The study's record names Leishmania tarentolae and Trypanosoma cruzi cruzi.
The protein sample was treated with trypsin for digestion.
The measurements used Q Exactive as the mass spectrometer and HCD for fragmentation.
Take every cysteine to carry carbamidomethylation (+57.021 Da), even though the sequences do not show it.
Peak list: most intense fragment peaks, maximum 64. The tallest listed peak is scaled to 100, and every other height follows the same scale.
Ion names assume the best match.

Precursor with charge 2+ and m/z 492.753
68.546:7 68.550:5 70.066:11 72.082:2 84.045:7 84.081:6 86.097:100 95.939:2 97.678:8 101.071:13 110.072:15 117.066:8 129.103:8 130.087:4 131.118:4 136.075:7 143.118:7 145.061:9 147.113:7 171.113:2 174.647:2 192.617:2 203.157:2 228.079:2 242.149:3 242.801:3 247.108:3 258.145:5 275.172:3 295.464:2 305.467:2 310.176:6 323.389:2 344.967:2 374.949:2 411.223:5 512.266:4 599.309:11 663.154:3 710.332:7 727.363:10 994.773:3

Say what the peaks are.
  86.097 imm(L/I)
  101.071 imm(Q)
  599.309 y5
  727.363 y6
  145.061 b2
  129.103 y1-H2O
  117.066 a2
  710.332 y6-NH3
  147.113 y1
  143.118 internal GL-CO
  136.075 imm(Y)
  84.045 imm(Q-NH3)
  84.081 imm(K-NH3)
  310.176 y2
  411.223 y3
  258.145 b3
  130.087 y1-NH3
  512.266 y4
  242.149 internal LQ
  171.113 internal GL

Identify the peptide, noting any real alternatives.
SGLQSTTYK
Posterior probability: 99%

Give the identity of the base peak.
That's imm(L/I) at m/z 86.097, in other words the immonium ion of leucine or isoleucine.

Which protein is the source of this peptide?
Pentacotripeptide-repeat region of PRORP domain-containing protein (LtaPh_2017200, A0A640KET7, Leishmania tarentolae), residues 114 to 122.

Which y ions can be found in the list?
y1, y2, y3, y4, y5 and y6.